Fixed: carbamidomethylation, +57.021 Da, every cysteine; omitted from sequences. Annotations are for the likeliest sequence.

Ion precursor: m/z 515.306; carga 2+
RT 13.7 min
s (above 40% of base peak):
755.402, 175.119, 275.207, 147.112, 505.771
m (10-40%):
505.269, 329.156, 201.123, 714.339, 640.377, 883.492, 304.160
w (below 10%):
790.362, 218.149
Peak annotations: y1 = 147.112; y2 = 275.207; b3 = 329.156; b6 = 640.377; b7 = 755.402; b8 = 883.492
Peptide candidates:
  GRN[Deamidated]VVLDKK (0.98)
PTMs: deamidation on N3 | Molecular formula: C44H80N14O14 | Theoretical neutral mass: 1028.5978 Da | Backbone bonds with an ion: 4 of 8 | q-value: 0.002

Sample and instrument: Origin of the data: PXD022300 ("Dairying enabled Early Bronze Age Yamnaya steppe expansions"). Conditions of this sample: organism: Homo sapiens; material: dental calculus (ancient). The digest was prepared with trypsin. The instrument was Q Exactive HF.